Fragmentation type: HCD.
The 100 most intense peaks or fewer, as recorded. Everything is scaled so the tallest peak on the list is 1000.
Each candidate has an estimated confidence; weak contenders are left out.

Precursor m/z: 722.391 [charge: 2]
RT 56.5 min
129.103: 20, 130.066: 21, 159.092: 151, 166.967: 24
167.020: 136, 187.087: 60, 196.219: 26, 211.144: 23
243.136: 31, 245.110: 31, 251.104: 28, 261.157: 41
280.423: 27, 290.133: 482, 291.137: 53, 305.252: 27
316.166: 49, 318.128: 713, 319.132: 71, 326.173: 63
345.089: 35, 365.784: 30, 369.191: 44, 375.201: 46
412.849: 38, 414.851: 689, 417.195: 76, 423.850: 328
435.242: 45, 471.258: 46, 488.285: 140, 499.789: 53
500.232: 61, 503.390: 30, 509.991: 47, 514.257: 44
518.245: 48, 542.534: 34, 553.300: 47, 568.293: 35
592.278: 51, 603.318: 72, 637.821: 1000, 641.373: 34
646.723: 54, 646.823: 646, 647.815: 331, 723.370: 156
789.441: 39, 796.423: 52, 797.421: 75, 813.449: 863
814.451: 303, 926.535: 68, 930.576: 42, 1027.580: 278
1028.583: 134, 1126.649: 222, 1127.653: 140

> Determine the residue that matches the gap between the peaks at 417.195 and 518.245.
The residue matching the gap of 101.050 is threonine (T), residue mass 101.048.

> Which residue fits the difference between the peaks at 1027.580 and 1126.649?
That is a gap of 99.069, so it matches valine (V) (residue mass 99.068).

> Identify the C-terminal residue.
Lysine (K).

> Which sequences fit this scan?
MWVTLPIDLNNK
Estimated confidence: very high

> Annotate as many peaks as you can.
mz,ion
129.103,y1-H2O
159.092,imm W
211.144,LP internal
261.157,y2
290.133,a2
291.137,a2 isotope
318.128,b2
319.132,b2 isotope
326.173,PID internal
375.201,y3
417.195,b3
471.258,y4-NH3
488.285,y4
500.232,b4-H2O
518.245,b4
553.300,PIDLN internal
603.318,y5
796.423,y7-NH3
813.449,y7
814.451,y7 isotope
926.535,y8
1027.580,y9
1028.583,y9 isotope
1126.649,y10
1127.653,y10 isotope

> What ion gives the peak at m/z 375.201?
Assignment for m/z 375.201: y3, i.e. the last 3 residues (NNK), charge 1+.

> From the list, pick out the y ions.
y2, y3, y4, y5, y7, y8, y9 and y10.